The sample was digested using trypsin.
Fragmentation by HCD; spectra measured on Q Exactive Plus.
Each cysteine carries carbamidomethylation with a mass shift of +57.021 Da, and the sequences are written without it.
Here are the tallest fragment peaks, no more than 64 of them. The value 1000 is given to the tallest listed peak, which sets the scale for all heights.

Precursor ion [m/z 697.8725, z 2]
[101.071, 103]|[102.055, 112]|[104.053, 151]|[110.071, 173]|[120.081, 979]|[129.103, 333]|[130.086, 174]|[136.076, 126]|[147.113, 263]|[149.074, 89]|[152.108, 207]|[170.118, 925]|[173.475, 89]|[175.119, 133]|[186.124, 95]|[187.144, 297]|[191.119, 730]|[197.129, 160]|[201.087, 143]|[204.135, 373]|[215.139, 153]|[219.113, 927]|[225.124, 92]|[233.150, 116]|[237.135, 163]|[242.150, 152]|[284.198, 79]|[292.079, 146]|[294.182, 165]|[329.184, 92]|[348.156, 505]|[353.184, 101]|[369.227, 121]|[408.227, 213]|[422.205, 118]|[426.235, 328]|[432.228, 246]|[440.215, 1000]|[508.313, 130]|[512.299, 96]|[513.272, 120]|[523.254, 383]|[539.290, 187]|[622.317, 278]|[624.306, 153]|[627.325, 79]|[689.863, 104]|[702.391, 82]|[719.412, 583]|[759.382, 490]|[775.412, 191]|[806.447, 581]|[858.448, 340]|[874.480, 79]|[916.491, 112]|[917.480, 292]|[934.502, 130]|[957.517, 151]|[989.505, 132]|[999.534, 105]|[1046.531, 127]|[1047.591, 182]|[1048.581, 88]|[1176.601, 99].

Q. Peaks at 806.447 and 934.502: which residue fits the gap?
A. Gap 128.055: glutamine (Q), residue mass 128.059.

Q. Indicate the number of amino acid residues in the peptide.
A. Length: 11 residues.

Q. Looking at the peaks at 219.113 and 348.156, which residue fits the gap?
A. Subtraction gives 129.043, which matches the residue mass of glutamate (E) (129.043).

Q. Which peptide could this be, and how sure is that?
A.
1) FAELQSPNK[hydroxyisobutyryl]FK: 0.90

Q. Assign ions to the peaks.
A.
147.113: y1
294.182: y2
508.313: y3
719.412: y5
806.447: y6
934.502: y7
1047.591: y8
219.113: b2
348.156: b3
129.103: y1-H2O
130.086: y1-NH3
702.391: y5-NH3
916.491: y7-H2O
917.480: y7-NH3
191.119: a2
329.184: int(LQS)
426.235: int(PNK[hydroxyisobutyryl])
513.272: int(SPNK[hydroxyisobutyryl])
101.071: imm. Q
102.055: imm. E
120.081: imm. F

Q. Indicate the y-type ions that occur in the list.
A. y1, y2, y3, y5, y6, y7 and y8.

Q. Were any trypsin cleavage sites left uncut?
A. No site was missed.

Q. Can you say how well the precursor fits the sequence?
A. Referenced to the computed m/z of 697.8694, the error is +4.5 ppm.

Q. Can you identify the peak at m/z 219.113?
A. m/z 219.113 is identified as b2, representing the first 2 residues (FA), charge 1+.